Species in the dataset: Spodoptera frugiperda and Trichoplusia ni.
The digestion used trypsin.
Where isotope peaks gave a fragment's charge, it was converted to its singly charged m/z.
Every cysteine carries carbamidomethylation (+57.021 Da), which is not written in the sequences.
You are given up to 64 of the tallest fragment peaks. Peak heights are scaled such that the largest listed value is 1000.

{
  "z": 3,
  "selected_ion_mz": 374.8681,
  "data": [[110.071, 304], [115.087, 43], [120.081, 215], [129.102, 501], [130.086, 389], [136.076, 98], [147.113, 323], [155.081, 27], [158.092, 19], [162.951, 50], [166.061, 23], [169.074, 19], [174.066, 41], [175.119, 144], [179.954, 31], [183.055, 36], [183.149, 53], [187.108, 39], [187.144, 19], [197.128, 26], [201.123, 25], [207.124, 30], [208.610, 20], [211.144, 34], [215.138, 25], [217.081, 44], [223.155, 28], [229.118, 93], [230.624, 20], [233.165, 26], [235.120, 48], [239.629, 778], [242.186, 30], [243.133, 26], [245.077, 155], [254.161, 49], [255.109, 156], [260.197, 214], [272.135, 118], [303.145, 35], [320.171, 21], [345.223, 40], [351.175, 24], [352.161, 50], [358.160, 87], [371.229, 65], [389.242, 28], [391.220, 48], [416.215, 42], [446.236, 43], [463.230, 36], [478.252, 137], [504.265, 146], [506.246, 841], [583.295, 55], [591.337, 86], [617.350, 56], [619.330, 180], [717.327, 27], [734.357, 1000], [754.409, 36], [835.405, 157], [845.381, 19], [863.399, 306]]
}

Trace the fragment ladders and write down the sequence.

Neutral precursor mass: 1121.582 Da, from m/z 374.8681 at charge 3+.

Start at 19.018 (water plus a proton) and follow the y series from the C-terminus:
y1 147.113: +128.095 = K
y2 260.197: +113.084 = L/I
y3 389.242: +129.045 = E
y4 504.265: +115.023 = D
y5 617.350: +113.085 = L/I
y6 754.409: +137.059 = H
Subtracting the last y ion from MH+: 368.18 = unidentified residues

From a start of one proton (1.007), the b ions read from the N-terminal end:
b2 272.135: +271.128 = a gap consistent with D + R
b4 506.246: +234.111 = a gap consistent with A + Y, or F + S, or H + P
b5 619.330: +113.084 = L/I
b6 734.357: +115.027 = D
b7 863.399: +129.042 = E
What remains between the final b ion and the whole peptide (MH+, less water)? 241.18 = a gap consistent with K + L/I

From b 272.135, y 754.409 and the neutral mass: 97.05 = P

Reading, N- to C-terminus: <271.128>PHLDELK (unresolved stretches are given as masses). I and L are not distinguished.

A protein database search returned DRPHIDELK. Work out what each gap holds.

Gap 271.128 -> DR (271.128)
Peptide mass: 1121.583 Da (calculated).

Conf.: near certain, 99%
Peak identities:
| m/z | ion |
|---|---|
| 110.071 | immonium H |
| 129.102 | y1-H2O |
| 130.086 | y1-NH3 |
| 147.113 | y1 |
| 201.123 | int(ID-CO) |
| 207.124 | int(PH-CO) |
| 215.138 | int(EL-CO) |
| 217.081 | int(DE-CO) |
| 229.118 | int(ID) |
| 235.120 | int(PH) |
| 242.186 | y2-H2O |
| 243.133 | int(EL) |
| 245.077 | int(DE) |
| 254.161 | int(RP) |
| 255.109 | b2-NH3 |
| 260.197 | y2 |
| 272.135 | b2 |
| 351.175 | b3-H2O |
| 352.161 | b3-NH3 |
| 358.160 | int(IDE) |
| 371.229 | y3-H2O |
| 389.242 | y3 |
| 391.220 | int(RPH) |
| 463.230 | int(PHID) |
| 478.252 | a4 |
| 504.265 | y4 |
| 506.246 | b4 |
| 591.337 | a5 |
| 617.350 | y5 |
| 619.330 | b5 |
| 717.327 | b6-NH3 |
| 734.357 | b6 |
| 754.409 | y6 |
| 835.405 | a7 |
| 845.381 | b7-H2O |
| 863.399 | b7 |